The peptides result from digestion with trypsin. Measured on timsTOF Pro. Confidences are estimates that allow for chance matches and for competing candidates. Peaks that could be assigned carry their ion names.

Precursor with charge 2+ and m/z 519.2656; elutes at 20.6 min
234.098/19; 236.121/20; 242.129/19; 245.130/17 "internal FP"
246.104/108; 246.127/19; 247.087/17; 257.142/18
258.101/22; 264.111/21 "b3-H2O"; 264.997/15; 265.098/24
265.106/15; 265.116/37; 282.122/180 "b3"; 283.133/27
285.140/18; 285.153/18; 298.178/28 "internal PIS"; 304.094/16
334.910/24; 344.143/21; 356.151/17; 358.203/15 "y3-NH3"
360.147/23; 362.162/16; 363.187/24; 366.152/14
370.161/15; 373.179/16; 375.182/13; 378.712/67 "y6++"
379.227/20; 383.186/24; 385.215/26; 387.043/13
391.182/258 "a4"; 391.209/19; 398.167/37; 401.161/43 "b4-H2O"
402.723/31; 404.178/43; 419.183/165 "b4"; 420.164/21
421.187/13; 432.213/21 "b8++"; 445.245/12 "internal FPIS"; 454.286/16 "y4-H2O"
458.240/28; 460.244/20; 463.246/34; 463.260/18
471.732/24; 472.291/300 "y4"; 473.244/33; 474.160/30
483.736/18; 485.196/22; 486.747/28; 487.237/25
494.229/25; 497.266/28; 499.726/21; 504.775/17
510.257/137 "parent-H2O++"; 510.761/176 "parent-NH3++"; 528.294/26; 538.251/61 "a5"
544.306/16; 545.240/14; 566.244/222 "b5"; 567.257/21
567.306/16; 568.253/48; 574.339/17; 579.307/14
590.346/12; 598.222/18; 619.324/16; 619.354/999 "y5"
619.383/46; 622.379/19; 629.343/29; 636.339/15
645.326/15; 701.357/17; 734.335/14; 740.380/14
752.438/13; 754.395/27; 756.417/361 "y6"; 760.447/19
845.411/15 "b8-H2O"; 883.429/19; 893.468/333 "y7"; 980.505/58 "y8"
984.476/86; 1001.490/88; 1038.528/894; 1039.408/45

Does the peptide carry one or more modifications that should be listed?
Negative.

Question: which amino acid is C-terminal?
Arginine [R].

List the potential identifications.
GSHHFPISR, probability 99%

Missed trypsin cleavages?
None were missed.

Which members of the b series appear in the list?
b3, b4, b5 and b8.

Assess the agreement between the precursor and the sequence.
Compared with the calculated m/z (519.2674), the error amounts to -3.5 ppm.

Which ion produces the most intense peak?
m/z 619.354 is assigned as y5, that is, the last 5 residues (FPISR), charge 1+.